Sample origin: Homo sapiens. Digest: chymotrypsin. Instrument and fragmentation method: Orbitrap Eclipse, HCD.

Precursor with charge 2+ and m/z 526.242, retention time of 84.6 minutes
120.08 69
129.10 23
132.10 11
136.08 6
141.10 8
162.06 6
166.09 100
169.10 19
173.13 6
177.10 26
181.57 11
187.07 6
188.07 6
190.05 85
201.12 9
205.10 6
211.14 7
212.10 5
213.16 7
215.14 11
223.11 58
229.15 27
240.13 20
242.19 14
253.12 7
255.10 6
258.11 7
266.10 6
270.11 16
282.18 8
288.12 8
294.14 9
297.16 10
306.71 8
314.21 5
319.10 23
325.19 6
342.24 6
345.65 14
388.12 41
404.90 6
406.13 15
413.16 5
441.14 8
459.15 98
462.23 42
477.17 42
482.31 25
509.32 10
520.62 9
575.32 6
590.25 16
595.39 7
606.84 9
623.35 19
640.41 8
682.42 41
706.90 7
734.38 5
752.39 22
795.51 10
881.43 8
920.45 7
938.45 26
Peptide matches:
1. [Acetyl]-M[Oxidation]ESALPAAGF (confident, 99%)
Mods: acetylation on the N-terminus and oxidation on M1
Chemical formula: C46H70N10O16S
Bond coverage: 8 of 9
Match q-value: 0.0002
Order not shown by the fragments: P6-A7
Labelled peaks:
120.08: immonium F
141.10: internal-PA-CO
162.06: a1+
166.09: y1+
169.10: internal-PA
190.05: b1+
205.10: y2-H2O+
211.14: internal-LP
223.11: y2+
240.13: internal-PAA
255.10: b2-CH4SO+
270.11: internal-ESA-H2O
282.18: internal-ALP
288.12: internal-ESA
294.14: y3+
297.16: internal-PAAG
319.10: b2+
388.12: b3-H2O+
406.13: b3+
413.16: b4-CH4SO+
459.15: b4-H2O+
462.23: y5+
477.17: b4+
575.32: y6+
590.25: b5+
Likely co-fragmented peptide: EGAISIPRLP, 2+, precursor 526.81. Ions: b2+ 187.07, y2+ 229.15, b3+ 258.11, y4+ 482.31, y5+ 595.39, y6+ 682.42, y7+ 795.51